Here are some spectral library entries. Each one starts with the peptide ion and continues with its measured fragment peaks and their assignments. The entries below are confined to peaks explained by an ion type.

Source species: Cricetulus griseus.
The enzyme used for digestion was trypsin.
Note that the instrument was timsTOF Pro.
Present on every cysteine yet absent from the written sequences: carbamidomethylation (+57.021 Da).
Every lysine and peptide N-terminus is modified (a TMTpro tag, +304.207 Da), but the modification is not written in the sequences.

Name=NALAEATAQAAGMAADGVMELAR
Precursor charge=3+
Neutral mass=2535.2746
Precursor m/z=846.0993
m/z  Rel. Int.  assignment
104.054  146  imm M
145.098  189  internal AT-CO
173.092  417  internal AT
175.118  422  y1
359.237  63  y3
419.259  59  b1
490.292  277  b2
602.285  79  y5-NH3
603.376  603  b3
619.318  89  y5
674.413  998  b4
775.406  504  y7
803.457  1000  b5
874.490  811  b6
890.443  376  y8
957.527  618  b7-H2O
961.477  527  y9
975.538  479  b7
1028.562  491  b8-H2O
1032.514  373  y10
1046.581  254  b8
1163.556  87  y11
1220.570  448  y12
1228.631  60  b10-NH3
1245.670  439  b10
1291.625  149  y13
1316.708  112  b11
1362.658  148  y14
Chance of being right: 99%

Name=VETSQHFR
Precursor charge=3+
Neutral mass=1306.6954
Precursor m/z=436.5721
m/z  Rel. Int.  assignment
110.072  1000  imm H
120.080  464  imm F
158.091  75  y1-NH3
175.118  135  y1
305.212  133  tag ion
322.188  21  y2
376.290  109  a1
379.190  20  y6-H2O++
404.283  105  b1
442.220  47  y3-NH3
459.253  33  y3
505.326  35  a2
533.325  82  b2
570.281  83  y4-NH3
587.298  35  y4
674.335  18  y5
775.379  37  y6
Chance of being right: 99%

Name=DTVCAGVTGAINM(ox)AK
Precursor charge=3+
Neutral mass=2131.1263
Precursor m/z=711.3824
m/z  Rel. Int.  assignment
289.096  51  internal CAG
420.244  120  b1
451.319  263  y1
521.288  241  b2
522.352  275  y2
592.362  58  a3
605.392  114  y3-CH4SO
620.353  497  b3
669.394  176  y3
719.433  214  y4-CH4SO
752.391  91  a4
780.384  416  b4
783.429  288  y4
823.432  41  a5
832.523  44  y5-CH4SO
851.420  290  b5
896.516  51  y5
908.444  1000  b6
979.515  42  a7
1007.515  157  b7
1090.556  62  b8-H2O
1147.562  59  b9-H2O
1165.577  41  b9
Chance of being right: 99%

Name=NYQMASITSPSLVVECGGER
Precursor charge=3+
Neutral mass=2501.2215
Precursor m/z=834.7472
m/z  Rel. Int.  assignment
101.072  95  imm Q
136.076  751  imm Y
158.094  50  y1-NH3
419.257  137  b1
578.228  60  y5
582.319  207  b2
682.389  81  a3
707.274  199  y6
710.375  1000  b3
806.342  394  y7
841.414  207  b4
905.410  400  y8
912.456  340  b5
981.476  185  b6-H2O
999.491  415  b6
1018.500  131  y9
1105.533  95  y10
1202.582  388  y11
1213.613  78  b8
1282.640  42  b9-H2O
1390.662  58  y13
Chance of being right: 99%